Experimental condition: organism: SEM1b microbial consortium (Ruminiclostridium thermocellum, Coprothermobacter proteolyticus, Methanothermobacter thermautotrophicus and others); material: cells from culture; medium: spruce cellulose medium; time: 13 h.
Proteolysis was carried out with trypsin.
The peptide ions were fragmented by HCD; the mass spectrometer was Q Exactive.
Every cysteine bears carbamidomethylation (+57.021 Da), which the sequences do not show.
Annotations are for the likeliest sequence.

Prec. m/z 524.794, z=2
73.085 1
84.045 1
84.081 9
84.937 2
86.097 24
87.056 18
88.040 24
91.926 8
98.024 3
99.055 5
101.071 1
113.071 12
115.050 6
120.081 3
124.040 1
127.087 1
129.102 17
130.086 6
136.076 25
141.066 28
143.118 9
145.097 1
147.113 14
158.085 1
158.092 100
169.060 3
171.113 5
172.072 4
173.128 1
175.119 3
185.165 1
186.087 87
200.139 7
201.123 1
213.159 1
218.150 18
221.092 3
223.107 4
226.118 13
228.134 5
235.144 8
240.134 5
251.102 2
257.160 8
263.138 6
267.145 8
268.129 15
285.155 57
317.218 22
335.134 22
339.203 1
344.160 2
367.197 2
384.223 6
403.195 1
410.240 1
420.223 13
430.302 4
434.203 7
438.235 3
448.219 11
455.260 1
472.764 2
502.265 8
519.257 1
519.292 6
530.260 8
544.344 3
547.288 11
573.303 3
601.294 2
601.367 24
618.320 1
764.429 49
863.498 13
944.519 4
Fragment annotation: {"y1": 147.113, "y2": 218.150, "y3": 317.218, "y4": 430.302, "y5": 544.344, "y6": 601.367, "y7": 764.429, "y8": 863.498, "b2": 186.087, "b3": 285.155, "b4": 448.219, "y1-18": 129.102, "y1-17": 130.086, "y2-18": 200.139, "y2-17": 201.123, "b2-17": 169.060, "b3-18": 267.145, "b3-17": 268.129, "a1": 87.056, "a2": 158.092, "a3": 257.160, "a4": 420.223, "int. AV-28": 143.118, "int. AV": 171.113, "int. GN": 172.072, "int. IV-28": 185.165, "int. IV": 213.159, "int. YG": 221.092, "int. NI": 228.134, "int. VY-28": 235.144, "int. VY": 263.138, "int. YGN": 335.134, "int. GNIV": 384.223, "int. VYGN": 434.203, "immonium K-17": 84.081, "immonium L/I": 86.097, "immonium Y": 136.076}
Putative peptide: NAVYGNIVAK
Conf.: 99%
Close rivals: n/a
Modifications: none; Matched intensity: 77%; Backbone bonds with an ion: 8 of 9; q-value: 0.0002; Protein: Fatty acid/phospholipid synthesis protein PlsX (plsX1, B5Y749); Taxon: Coprothermobacter proteolyticus; Observed mass: 1047.573 Da; Stretches of unproven order: N1-A2